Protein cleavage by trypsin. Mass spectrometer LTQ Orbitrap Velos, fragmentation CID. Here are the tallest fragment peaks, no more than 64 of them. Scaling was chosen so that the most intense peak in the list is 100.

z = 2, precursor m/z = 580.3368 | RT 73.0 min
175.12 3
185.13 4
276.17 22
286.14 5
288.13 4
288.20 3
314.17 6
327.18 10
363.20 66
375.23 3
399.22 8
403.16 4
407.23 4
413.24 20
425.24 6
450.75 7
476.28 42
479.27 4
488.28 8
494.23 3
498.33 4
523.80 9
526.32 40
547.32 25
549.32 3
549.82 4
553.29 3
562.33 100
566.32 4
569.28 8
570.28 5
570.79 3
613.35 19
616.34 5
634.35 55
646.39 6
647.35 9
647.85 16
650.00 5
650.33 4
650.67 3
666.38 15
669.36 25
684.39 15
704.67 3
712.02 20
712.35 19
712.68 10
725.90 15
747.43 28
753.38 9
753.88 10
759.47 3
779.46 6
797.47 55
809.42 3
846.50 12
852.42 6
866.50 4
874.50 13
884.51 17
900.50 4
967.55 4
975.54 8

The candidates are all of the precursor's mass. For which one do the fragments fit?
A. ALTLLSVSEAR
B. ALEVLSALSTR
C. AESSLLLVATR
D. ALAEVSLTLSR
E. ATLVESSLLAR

Answer: B
Number of matched b and y ions: 5 for A, 18 for B, 3 for C, 7 for D and 3 for E.

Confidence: confident
Assigned peaks: [(363.20, "y3"), (797.47, "b8"), (634.35, "y6"), (476.28, "y4"), (526.32, "b5"), (747.43, "y7"), (547.32, "y5"), (276.17, "y2"), (413.24, "b4"), (613.35, "b6"), (884.51, "b9"), (684.39, "b7"), (666.38, "b7-H2O"), (846.50, "y8"), (488.28, "y9²⁺"), (975.54, "y9"), (314.17, "b3"), (779.46, "b8-H2O"), (616.34, "y6-H2O"), (479.27, "y9-H2O²⁺"), (498.33, "a5"), (967.55, "b10-H2O"), (866.50, "b9-H2O"), (185.13, "b2"), (175.12, "y1")]